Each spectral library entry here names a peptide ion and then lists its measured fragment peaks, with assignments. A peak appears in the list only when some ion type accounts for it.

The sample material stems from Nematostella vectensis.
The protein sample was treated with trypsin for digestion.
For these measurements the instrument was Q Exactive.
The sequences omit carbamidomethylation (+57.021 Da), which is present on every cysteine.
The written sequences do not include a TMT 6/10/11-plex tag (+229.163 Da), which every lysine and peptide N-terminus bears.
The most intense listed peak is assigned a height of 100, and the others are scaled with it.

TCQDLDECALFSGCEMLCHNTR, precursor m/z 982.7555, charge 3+
102.055 / 18 (E immonium)
110.071 / 15 (H immonium)
120.081 / 52 (F immonium)
133.043 / 52 (C(cam) immonium)
175.118 / 17 (y1)
229.117 / 11 (DL internal)
230.169 / 18 (cleaved tag)
245.076 / 25 (DE internal)
276.165 / 10 (y2)
290.079 / 10 (EC internal)
331.216 / 10 (b1)
390.208 / 18 (y3)
491.247 / 14 (b2)
527.266 / 28 (y4)
619.304 / 19 (b3)
687.296 / 34 (y5)
734.331 / 100 (b4)
800.379 / 24 (y6)
847.414 / 77 (b5)
931.420 / 27 (y7)
962.441 / 89 (b6)
1060.462 / 14 (y8)
1091.482 / 55 (b7)
1220.490 / 14 (y9)
1251.513 / 23 (b8)
1277.514 / 39 (y10)
1322.549 / 36 (b9)
1364.544 / 53 (y11)
1435.634 / 13 (b10)
1511.610 / 36 (y12)
1624.695 / 8 (y13)
How sure: 0.99

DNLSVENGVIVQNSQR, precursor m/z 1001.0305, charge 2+
175.118 / 54 (y1)
230.169 / 100 (cleaved tag)
345.196 / 69 (b1)
431.244 / 18 (a2)
459.239 / 59 (b2)
504.250 / 13 (y4)
544.328 / 36 (a3)
572.322 / 40 (b3)
632.310 / 15 (y5)
659.354 / 48 (b4)
731.376 / 19 (y6)
758.422 / 26 (b5)
844.460 / 18 (y7)
887.463 / 24 (b6)
992.520 / 47 (precursor-NH3++)
1058.528 / 35 (b8)
1114.593 / 23 (y10)
1157.597 / 30 (b9)
1243.634 / 25 (y11)
1270.680 / 14 (b10)
1429.737 / 20 (y13)
How sure: 0.99

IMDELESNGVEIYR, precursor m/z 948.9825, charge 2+
102.055 / 11 (E immonium)
112.087 / 11 (R-NH3 immonium)
136.076 / 22 (Y immonium)
175.118 / 50 (y1)
230.170 / 100 (cleaved tag)
315.259 / 43 (a1)
321.155 / 20 (y2-NH3)
343.253 / 44 (b1)
474.298 / 13 (b2)
589.321 / 46 (b3)
718.364 / 17 (b4)
937.468 / 17 (y8)
942.482 / 10 (b6-H2O)
960.487 / 25 (b6)
1179.592 / 14 (y10)
1218.579 / 18 (b9)
1290.624 / 14 (y11-H2O)
1308.639 / 37 (y11)
1423.663 / 22 (y12)
1554.706 / 51 (y13)
How sure: 0.99

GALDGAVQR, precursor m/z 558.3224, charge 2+
101.071 / 13 (Q immonium)
112.087 / 9 (R-NH3 immonium)
158.092 / 12 (y1-NH3)
175.118 / 75 (y1)
228.133 / 6 (VQ internal)
230.169 / 49 (cleaved tag)
286.150 / 19 (y2-NH3)
287.190 / 10 (b1)
330.232 / 9 (a2)
358.227 / 21 (b2)
471.312 / 12 (b3)
530.303 / 100 (y5)
586.337 / 70 (b4)
643.358 / 19 (b5)
645.329 / 11 (y6)
686.400 / 12 (a6)
714.395 / 68 (b6)
758.410 / 13 (y7)
785.468 / 7 (a7)
813.464 / 32 (b7)
829.450 / 6 (y8)
941.527 / 10 (b8)
How sure: 0.99